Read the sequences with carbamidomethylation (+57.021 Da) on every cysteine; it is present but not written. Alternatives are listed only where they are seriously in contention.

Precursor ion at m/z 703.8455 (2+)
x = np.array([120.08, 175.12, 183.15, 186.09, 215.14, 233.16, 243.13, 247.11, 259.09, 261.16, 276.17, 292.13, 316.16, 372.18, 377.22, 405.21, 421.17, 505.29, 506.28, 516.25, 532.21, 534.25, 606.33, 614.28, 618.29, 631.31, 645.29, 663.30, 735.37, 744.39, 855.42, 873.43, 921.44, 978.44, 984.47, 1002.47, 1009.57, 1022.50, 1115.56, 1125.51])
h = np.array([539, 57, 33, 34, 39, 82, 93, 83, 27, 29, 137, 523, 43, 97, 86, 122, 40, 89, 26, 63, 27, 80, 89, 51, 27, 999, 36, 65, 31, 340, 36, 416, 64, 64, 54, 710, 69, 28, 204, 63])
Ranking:
  SGFIEELPEETR 0.99
PTMs: none | Molecular formula: C61H95N15O23 | Mass error: +2.8 ppm | Cleavages seen: 9 of 11 | Source protein: E3 ubiquitin-protein ligase RNF126 (RNF126, Q9BV68) | Position in protein: 34-45 | Taxon: Homo sapiens | Precursor neutral mass: 1405.676 Da
Fragment matches: 175.12 is y1 +R, 276.17 is y2 +T, 631.31 is y5 +PEE, 744.39 is y6 +L, 1115.56 is y9 +IEE, 292.13 is b3 +SGF, 405.21 is b4 +I, 534.25 is b5 +E, 663.30 is b6 +E, 873.43 is b8 +LP, 1002.47 is b9 +E, 614.28 is y5-NH3, 516.25 is b5-H2O, 645.29 is b6-H2O, 855.42 is b8-H2O, 984.47 is b9-H2O, 377.22 is a4, 215.14 is int IE-CO, 233.16 is int FI-CO, 243.13 is int IE, 259.09 is int EE, 261.16 is int FI, 372.18 is int IEE, 120.08 is immonium F

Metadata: Species sampled: Homo sapiens. Which fragmentation method? HCD.